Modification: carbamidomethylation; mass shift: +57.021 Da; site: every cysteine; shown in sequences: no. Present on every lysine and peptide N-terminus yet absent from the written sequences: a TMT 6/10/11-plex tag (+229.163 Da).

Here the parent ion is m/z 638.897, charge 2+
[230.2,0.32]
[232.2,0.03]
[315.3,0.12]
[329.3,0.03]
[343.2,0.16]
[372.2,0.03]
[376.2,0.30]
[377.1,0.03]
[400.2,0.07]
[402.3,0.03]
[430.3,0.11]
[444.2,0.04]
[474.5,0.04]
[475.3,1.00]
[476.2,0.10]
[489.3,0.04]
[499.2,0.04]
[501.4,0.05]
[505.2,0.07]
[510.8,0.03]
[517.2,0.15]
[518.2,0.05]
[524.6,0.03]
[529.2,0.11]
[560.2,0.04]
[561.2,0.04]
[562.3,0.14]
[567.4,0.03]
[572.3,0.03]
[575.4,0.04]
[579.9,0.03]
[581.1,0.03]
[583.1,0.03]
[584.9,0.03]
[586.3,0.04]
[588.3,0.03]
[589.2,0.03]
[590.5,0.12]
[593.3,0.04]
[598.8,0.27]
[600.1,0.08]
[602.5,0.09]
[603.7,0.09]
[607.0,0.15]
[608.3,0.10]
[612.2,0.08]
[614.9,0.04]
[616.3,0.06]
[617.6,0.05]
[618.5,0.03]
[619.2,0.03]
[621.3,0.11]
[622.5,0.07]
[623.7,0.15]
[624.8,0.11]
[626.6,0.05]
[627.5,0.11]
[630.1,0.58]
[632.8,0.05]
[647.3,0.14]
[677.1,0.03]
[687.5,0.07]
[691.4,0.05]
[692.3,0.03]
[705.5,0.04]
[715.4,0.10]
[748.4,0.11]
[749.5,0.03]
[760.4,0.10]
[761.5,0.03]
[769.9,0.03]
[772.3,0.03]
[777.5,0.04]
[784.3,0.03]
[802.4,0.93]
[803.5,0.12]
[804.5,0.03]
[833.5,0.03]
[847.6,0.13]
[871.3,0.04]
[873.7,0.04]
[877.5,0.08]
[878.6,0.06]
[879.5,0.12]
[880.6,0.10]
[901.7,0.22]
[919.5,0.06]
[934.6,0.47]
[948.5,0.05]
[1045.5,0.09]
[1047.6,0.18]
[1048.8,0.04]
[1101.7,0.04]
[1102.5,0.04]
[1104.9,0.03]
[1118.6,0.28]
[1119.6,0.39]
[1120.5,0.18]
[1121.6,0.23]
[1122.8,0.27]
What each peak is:
y1 +K	376.2
y2 +V	475.3
y3 +D	590.5
y4 +G	647.3
y5 +L	760.4
y6 +S	847.6
y7 +S	934.6
b1 +I	343.2
b2 +S	430.3
b3 +S	517.2
b5 +LG	687.5
b6 +D	802.4
y3-18	572.3
b3-18	499.2
a1	315.3
a2	402.3
a3	489.3
parent-18^2+	630.1
y1 M+1	377.1
y2 M+1	476.2
b3 M+1	518.2
y5 M+1	761.5
b6 M+1	803.5
Likeliest peptide: ISSLGDVK
Est. probability: 0.99
Chemical formula: C51[13C]8H103N11[15N]2O17; Theoretical neutral mass: 1275.7804 Da; Intensity explained: 43%; Backbone bonds with an ion: 7 of 7; Protein's organism: Homo sapiens; Measured neutral mass: 1275.779 Da; Specificity: one end was not made by the enzyme; Stretches of unproven order: none

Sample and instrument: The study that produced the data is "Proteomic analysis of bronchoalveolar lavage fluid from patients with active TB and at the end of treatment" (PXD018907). Biological source: Homo sapiens. Conditions of this sample: material: bronchoalveolar lavage fluid supernatant; mixed groups: active TB pretreatment and end of treatment in one TMT set; extract: albumin and IgG depleted, C18 StageTip fractionated peptides; fraction: fraction 5. Proteins were proteolysed with trypsin. Measured on Orbitrap Fusion Lumos (CID). MS2 resolution: low (0.5 m/z tolerance).